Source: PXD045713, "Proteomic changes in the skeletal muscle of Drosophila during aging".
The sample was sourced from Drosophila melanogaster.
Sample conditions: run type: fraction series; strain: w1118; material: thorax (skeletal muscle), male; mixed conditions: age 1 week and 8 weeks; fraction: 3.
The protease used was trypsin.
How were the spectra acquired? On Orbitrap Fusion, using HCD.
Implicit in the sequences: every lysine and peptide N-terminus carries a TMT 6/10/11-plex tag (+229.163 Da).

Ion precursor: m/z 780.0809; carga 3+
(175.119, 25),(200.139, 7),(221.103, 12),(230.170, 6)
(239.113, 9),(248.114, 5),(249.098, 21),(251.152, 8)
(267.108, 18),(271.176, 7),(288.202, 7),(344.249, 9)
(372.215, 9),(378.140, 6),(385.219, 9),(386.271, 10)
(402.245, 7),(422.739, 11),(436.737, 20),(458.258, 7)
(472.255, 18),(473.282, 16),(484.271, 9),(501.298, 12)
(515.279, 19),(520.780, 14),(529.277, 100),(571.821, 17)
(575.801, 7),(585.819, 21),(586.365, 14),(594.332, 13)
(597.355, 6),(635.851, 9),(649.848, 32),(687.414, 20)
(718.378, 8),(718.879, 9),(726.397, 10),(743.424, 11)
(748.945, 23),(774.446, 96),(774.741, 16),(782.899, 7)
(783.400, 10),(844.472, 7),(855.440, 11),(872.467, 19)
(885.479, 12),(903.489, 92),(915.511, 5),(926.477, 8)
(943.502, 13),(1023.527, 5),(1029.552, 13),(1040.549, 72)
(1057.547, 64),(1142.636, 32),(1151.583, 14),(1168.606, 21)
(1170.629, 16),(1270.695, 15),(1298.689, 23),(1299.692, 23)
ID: RDLEEANIQHESTLANLR - very strong, 99%
Modifications: only the fixed ones
Chemical formula: C95[13C]4H165N30[15N]O34
Monoisotopic mass: 2337.2240 Da
Intensity explained: 87%
Bonds covered: 16 of 17
Measured neutral mass: 2337.221 Da
What each peak is: b7^2 = 529.277, y7 = 774.446, y8 = 903.489, y9 = 1040.549, b7 = 1057.547, b9^2 = 649.848, a8 = 1142.636, y1 = 175.119, b9 13C = 1299.692, b9 = 1298.689, internal HE-18 = 249.098, b8^2 = 585.819, y10 = 1168.606, y6 = 687.414, b5^2 = 436.737, b5 = 872.467, b6^2 = 472.255, internal HE = 267.108, y4 = 473.282, b8 = 1170.629, a9 = 1270.695, y9^2 = 520.780, y5 = 586.365, y10-17 = 1151.583, b6 = 943.502, a7 = 1029.552, y8-18 = 885.479, b2 = 501.298, b5-17 = 855.440, b4 = 743.424, b4-17 = 726.397, b11^2 13C = 783.400, b1 = 386.271, y3-17 = 385.219, internal HE-28 = 239.113, b10^2 13C = 718.879, b2-17 = 484.271, b4^2 = 372.215, b10^2 = 718.378, b2^2 = 251.152, b6-17 = 926.477, y10-18^2 = 575.801, y3 = 402.245, b11^2 = 782.899, y2 = 288.202, a5 = 844.472, y2-17 = 271.176, b3-17 = 597.355, intact tag = 230.170, y9-17 = 1023.527, a6 = 915.511